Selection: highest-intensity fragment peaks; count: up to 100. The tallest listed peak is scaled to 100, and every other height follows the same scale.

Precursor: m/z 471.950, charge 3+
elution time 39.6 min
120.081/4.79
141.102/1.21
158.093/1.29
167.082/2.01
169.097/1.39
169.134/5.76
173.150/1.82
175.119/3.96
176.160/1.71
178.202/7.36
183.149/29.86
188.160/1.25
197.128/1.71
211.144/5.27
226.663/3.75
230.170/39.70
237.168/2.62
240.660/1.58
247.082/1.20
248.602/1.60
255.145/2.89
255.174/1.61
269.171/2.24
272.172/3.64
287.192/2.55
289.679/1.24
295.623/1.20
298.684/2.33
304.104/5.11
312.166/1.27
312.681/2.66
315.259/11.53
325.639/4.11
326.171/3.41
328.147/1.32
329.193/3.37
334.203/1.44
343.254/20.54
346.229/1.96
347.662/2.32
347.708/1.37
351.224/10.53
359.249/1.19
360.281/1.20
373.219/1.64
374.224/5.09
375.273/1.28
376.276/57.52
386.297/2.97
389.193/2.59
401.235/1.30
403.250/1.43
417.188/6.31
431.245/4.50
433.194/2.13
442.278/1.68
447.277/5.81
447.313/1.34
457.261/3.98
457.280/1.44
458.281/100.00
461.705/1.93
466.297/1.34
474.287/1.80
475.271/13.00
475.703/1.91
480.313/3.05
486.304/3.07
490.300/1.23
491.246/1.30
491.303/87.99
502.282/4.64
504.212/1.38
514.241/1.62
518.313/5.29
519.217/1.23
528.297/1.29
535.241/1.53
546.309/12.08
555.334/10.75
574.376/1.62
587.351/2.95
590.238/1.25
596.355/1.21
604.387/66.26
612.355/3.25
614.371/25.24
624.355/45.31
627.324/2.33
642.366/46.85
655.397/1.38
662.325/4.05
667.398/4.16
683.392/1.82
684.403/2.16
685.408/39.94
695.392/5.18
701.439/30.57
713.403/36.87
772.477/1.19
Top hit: (+229.16)-IDPSAPLDK(+229.16) (prob. 99%)
PTMs: a TMT 6/10/11-plex tag on the N-terminus and a TMT 6/10/11-plex tag on K9 | Molecular formula: C58[13C]8H110N12[15N]2O19 | Theoretical neutral mass: 1412.8281 Da | Backbone bonds with an ion: 8 of 8 | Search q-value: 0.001 | Protein match: Alcohol dehydrogenase class-3 (Adh5, P28474) | Location: 160-168 | Taxon: Mus musculus | Order not shown by the fragments: none
Matched peaks:
141.102: internal AP-28
169.097: internal AP
183.149: internal PL-28
211.144: internal PL
230.170: whole tag
315.259: a1
326.171: internal PLD
343.254: b1
351.224: y4^2+
359.249: y1-17
376.276: y1
458.281: b2
491.303: y2
555.334: b3
604.387: y3
614.371: a4
624.355: b4-18
642.366: b4
685.408: a5
695.392: b5-18
701.439: y4
713.403: b5
772.477: y5

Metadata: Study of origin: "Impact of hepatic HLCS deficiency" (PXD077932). Source organism: Mus musculus. Proteins were cut into peptides with trypsin. Spectra from Orbitrap Fusion Lumos, fragmentation method HCD.